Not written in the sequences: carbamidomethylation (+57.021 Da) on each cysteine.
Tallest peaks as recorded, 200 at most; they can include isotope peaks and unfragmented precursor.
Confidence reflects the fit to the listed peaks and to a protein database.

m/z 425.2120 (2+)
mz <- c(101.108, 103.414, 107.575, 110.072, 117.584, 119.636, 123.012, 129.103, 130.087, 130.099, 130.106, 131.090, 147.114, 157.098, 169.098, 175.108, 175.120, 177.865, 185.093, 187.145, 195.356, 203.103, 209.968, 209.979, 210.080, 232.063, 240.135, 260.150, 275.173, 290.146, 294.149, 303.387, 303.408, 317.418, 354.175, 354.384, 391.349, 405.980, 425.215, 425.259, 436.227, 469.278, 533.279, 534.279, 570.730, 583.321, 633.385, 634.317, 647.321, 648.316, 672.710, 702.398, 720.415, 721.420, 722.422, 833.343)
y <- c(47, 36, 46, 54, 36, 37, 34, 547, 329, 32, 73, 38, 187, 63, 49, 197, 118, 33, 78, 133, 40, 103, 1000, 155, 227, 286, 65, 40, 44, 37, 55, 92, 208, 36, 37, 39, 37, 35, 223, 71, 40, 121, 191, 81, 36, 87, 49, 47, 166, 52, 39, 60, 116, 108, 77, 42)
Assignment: TTNPAAM[Oxidation]K
Conf.: 0.99
Modified residues: oxidation on M7
Precursor mass error: +3.8 ppm
Bond coverage: 5 of 7
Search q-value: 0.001
Precursor neutral mass: 848.409 Da
Order not fixed by the main ion series: none
Fragment assignments:
  129.103 y_1-H2O
  130.087 y_1-NH3
  425.215 prec^2
  175.108 a_2
  533.279 y_5
  147.114 y_1
  647.321 y_6
  469.278 y_5-CH4SO
  203.103 b_2
  583.321 y_6-CH4SO
  534.279 y_5 M+1
  185.093 b_2-H2O
  130.106 y_1-H2O M+1
  240.135 int. PAA
  294.149 y_2
  101.108 imm(K)
  436.227 y_4
  131.090 y_1-NH3 M+1

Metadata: The sample comes from Drosophila melanogaster. Digest: trypsin. Precursors were fragmented using HCD.